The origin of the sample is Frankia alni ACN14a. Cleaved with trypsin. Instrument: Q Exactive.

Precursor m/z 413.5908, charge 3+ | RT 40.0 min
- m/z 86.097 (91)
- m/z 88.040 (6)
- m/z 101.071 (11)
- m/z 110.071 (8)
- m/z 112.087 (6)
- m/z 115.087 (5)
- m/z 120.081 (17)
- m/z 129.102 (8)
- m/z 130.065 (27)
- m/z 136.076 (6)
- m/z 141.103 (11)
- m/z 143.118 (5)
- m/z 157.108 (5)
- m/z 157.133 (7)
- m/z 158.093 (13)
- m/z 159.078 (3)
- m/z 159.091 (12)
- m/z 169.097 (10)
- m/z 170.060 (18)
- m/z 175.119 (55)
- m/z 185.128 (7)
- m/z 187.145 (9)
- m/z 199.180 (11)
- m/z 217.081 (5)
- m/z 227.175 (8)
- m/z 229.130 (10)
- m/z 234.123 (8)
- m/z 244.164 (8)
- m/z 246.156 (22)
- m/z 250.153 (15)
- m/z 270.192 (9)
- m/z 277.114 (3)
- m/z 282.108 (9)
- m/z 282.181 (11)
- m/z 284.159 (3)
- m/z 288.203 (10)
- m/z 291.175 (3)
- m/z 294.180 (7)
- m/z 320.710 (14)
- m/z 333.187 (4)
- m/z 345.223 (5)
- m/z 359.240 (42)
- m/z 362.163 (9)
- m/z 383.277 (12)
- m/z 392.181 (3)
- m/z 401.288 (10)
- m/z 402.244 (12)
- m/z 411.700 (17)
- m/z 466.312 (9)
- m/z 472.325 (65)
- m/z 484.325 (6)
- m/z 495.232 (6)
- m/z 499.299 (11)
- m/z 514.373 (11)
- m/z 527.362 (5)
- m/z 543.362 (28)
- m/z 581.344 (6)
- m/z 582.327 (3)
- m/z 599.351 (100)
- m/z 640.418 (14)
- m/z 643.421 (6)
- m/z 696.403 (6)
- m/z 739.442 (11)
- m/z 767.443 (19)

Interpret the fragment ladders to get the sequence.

Precursor m/z 413.5908, charge 3+, neutral mass 1237.751 Da.

y series, reading in from the C-terminus, initial value water plus a proton (19.018):
y1 175.119: +156.101 = R
y2 246.156: +71.037 = A
y3 359.240: +113.084 = L/I
y4 472.325: +113.085 = L/I
y5 543.362: +71.037 = A
y6 640.418: +97.056 = P
End of the y ladder to MH+: 598.34 = residues not identified by this step

b-ion series, N-terminus onward, starting at 1.007 (a proton):
b2 270.192: +269.185 = a mass that would fit L/I + R
b3 383.277: +113.085 = L/I
b4 484.325: +101.048 = T
b5 599.351: +115.026 = D
b6 696.403: +97.052 = P
b7 767.443: +71.040 = A

What the steps support is [269.185 Da]LTDPALLAR; they leave the rest open. L stands for leucine or isoleucine, which have the same mass.

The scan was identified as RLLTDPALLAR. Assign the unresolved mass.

RL accounts for the 269.185 gap (calc. 269.185).
Total: 1237.751 Da calculated, 1237.751 Da from the precursor.

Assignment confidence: secure
Peak labels: y1 (175.119), y2 (246.156), y3 (359.240), y4 (472.325), y5 (543.362), y6 (640.418), y6^2+ (320.710), b2 (270.192), b3 (383.277), b4 (484.325), b5 (599.351), b6 (696.403), b7 (767.443), y1-H2O (157.108), y1-NH3 (158.093), y2-NH3 (229.130), b4-H2O (466.312), b5-H2O (581.344), b5-NH3 (582.327), b5-H2O^2+ (291.175), a7 (739.442), PA-CO internal (141.103), AL-CO internal (157.133), PA internal (169.097), AL internal (185.128), LL-CO internal (199.180), TD internal (217.081), LL internal (227.175), PAL internal (282.181), immonium L/I (86.097), immonium D (88.040), immonium R-NH3 (112.087)